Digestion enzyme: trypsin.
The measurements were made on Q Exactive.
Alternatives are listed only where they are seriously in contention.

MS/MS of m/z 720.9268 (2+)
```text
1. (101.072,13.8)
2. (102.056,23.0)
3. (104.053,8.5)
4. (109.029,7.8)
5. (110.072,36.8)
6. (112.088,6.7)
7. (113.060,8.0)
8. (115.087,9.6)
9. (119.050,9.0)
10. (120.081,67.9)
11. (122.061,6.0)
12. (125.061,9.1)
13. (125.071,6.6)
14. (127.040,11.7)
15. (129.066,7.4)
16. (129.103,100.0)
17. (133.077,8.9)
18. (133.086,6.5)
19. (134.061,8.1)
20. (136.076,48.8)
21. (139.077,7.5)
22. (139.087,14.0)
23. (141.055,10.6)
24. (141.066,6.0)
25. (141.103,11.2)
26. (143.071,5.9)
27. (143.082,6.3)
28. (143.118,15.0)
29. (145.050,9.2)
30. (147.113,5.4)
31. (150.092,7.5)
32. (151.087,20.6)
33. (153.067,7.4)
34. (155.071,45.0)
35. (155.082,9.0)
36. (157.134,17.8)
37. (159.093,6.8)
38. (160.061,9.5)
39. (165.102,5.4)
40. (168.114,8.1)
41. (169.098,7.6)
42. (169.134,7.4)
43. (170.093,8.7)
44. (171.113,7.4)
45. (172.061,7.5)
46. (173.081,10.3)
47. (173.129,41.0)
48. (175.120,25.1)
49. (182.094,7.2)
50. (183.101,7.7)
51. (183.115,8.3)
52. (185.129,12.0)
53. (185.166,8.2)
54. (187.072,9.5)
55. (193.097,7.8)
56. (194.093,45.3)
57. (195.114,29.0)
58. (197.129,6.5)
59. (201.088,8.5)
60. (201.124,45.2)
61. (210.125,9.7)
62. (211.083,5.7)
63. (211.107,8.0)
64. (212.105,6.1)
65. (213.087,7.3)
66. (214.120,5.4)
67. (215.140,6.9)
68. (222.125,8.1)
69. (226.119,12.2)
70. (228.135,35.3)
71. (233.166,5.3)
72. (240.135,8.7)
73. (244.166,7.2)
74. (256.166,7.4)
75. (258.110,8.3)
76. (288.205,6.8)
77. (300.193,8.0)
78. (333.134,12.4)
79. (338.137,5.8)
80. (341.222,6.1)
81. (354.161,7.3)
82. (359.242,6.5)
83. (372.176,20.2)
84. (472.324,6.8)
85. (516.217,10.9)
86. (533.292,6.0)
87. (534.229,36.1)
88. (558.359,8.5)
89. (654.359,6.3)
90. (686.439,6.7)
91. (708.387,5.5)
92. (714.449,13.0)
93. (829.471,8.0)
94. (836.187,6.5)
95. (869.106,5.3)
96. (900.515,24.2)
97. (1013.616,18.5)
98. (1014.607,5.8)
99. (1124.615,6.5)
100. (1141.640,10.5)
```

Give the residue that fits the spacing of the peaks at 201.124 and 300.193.
The residue mass of valine (V) is 99.068, which matches the gap of 99.069.

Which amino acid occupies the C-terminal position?
Leucine or isoleucine, i.e. L/I.

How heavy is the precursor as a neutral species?
First m/z − 1.00728, then × 2: 1439.839 Da.

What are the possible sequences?
SIVQIADEILARL
How sure: 99%

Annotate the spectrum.
101.07,immonium Q
102.06,immonium E
112.09,immonium R-NH3
173.13,a2
183.12,b2-H2O
201.12,b2
288.21,y2
300.19,b3
359.24,y3
472.32,y4
714.45,y6
829.47,y7
900.52,y8
1013.62,y9
1124.62,y10-NH3
1141.64,y10

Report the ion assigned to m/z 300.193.
Ion: b3. m/z: 300.193. Corresponds to the first 3 residues (SIV), charge 1+.